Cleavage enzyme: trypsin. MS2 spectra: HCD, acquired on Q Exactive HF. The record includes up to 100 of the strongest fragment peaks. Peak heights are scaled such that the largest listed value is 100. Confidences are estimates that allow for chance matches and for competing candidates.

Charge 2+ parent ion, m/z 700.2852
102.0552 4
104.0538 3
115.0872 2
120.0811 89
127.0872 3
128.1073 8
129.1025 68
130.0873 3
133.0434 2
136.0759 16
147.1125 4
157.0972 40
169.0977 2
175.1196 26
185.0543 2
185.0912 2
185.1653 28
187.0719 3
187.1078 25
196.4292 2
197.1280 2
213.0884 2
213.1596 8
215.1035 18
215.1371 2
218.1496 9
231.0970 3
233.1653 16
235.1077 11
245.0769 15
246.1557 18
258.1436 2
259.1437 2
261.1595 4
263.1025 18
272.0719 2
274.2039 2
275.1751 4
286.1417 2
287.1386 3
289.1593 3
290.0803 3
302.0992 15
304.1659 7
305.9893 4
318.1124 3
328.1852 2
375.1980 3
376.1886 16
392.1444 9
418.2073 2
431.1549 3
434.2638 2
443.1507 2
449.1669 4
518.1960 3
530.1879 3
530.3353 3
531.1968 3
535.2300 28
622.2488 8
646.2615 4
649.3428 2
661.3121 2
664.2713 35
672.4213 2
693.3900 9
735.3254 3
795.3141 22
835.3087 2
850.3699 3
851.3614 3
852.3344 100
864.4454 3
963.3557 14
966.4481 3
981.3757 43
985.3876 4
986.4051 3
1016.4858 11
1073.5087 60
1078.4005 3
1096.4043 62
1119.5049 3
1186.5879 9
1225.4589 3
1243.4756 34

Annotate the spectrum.
852.3344 (y7), 120.0811 (F immonium), 129.1025 (a1), 1096.4043 (y9), 981.3757 (y8), 157.0972 (b1), 664.2713 (y5), 1243.4756 (y10), 535.2300 (y4), 175.1196 (y1), 795.3141 (y6), 246.1557 (y2), 263.1025 (int. FD), 245.0769 (int. DE), 302.0992 (int. DEG), 963.3557 (y8-H2O), 235.1077 (int. FD-CO), 392.1444 (int. FDE), 304.1659 (b2), 646.2615 (y5-H2O), 102.0552 (E immonium), 449.1669 (int. FDEG), 187.0719 (int. EG), 1078.4005 (y9-H2O), 375.1980 (y3), 104.0538 (M immonium), 318.1124 (int. EGM), 290.0803 (int. EC(cam)), 1225.4589 (b10), 835.3087 (y7-NH3), 272.0719 (int. EC(cam)-H2O), 133.0434 (C(cam) immonium)

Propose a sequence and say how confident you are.
1. (carb)-LFDEGMEC(cam)EAR (confidence 85%)
2. none of these (confidence 15%)

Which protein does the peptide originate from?
Uncharacterized protein (CD630_15810, Q186D6), residues 124 to 134.

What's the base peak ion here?
Ion y7 is the peak at m/z 852.3344: the last 7 residues (GMECEAR), charge 1+.